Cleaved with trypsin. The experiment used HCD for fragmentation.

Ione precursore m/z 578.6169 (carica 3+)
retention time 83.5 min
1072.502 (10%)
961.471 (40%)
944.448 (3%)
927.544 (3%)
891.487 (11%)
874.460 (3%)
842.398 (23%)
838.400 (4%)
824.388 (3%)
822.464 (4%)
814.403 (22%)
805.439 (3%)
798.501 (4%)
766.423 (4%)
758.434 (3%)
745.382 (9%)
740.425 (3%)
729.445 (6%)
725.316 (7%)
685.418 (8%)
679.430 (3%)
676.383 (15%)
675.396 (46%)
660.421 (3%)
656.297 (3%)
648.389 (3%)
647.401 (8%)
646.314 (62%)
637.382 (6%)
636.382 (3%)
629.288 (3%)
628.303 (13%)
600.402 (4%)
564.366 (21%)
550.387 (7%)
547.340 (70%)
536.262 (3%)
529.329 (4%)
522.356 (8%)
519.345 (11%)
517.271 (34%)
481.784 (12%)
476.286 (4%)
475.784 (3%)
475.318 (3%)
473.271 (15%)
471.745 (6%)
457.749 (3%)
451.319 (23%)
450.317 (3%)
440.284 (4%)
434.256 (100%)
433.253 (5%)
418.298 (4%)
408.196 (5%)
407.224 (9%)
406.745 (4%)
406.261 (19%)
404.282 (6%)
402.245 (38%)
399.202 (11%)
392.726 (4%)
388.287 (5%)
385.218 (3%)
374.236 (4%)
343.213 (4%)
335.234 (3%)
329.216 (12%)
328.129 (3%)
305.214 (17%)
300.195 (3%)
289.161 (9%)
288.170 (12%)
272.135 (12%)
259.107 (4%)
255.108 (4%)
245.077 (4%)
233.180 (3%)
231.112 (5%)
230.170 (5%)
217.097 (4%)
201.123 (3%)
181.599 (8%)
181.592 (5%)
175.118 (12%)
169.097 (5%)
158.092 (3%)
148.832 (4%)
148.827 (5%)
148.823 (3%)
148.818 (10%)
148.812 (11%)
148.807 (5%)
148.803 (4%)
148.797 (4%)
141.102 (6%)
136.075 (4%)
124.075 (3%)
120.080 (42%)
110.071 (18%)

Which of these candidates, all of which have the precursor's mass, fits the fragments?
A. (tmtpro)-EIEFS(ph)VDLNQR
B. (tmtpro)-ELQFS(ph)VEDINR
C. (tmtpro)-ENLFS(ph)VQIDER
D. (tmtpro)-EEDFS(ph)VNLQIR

The peptide is (tmtpro)-ELQFS(ph)VEDINR (B). Series b and y, matched ions: 4 for A, 10 for B, 2 for C and 2 for D.

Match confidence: 0.99
Annotated peaks: 120.080 imm F, 158.092 y1-NH3, 175.118 y1, 245.077 int(ED), 272.135 y2-NH3, 289.161 y2, 305.214 cleaved tag, 385.218 y3-NH3, 402.245 y3, 406.261 a1, 434.256 b1, 517.271 y4, 519.345 a2, 529.329 b2-H2O, 547.340 b2, 628.303 y5-H2O, 629.288 y5-NH3, 646.314 y5, 647.401 a3, 675.396 b3, 745.382 y6, 805.439 b4-NH3, 814.403 y7-H3PO4, 822.464 b4, 891.487 b5-H3PO4, 961.471 y8-H3PO4